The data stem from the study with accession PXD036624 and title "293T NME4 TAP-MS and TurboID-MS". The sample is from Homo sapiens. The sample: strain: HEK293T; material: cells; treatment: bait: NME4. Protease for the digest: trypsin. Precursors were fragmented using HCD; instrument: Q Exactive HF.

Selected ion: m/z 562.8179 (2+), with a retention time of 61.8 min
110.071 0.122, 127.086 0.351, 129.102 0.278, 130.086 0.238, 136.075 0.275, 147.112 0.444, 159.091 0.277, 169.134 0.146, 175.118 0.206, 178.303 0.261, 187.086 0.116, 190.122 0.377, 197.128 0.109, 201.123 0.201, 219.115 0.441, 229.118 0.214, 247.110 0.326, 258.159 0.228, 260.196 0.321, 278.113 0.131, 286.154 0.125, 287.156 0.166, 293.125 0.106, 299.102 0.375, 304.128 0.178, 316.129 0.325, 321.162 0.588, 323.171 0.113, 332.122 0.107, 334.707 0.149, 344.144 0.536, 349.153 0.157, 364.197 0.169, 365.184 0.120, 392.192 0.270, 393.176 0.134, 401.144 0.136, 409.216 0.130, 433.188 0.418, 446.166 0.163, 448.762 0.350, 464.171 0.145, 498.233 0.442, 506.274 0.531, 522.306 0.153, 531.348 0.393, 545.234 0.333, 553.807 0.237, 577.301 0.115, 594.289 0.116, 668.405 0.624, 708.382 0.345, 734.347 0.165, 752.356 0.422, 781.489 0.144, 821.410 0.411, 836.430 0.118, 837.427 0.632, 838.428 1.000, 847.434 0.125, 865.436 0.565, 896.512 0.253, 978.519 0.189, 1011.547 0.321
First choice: LDDLHSAILK [near certain, 99%]
Mods: none
Formula: C50H85N13O16
Intensity explained: 40%
Cleavages seen: 8 of 9
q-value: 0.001
Measured neutral mass: 1123.621 Da
Cleavage: one end was not made by the enzyme
Order taken from the database: S6-A7
Peak labels: y1+ at 147.11; y2+ at 260.20; y5+ at 531.35; y6+ at 668.41; y6++ at 334.71; y7+ at 781.49; y8+ at 896.51; y8++ at 448.76; y9+ at 1011.55; y9++ at 506.27; b2+ at 229.12; b3+ at 344.14; b5+ at 594.29; b7+ at 752.36; b8+ at 865.44; b9+ at 978.52; y1-H2O+ at 129.10; y1-NH3+ at 130.09; b7-H2O+ at 734.35; b8-H2O+ at 847.43; a2+ at 201.12; p-H2O++ at 553.81; int(LHSA) at 409.22; imm. H at 110.07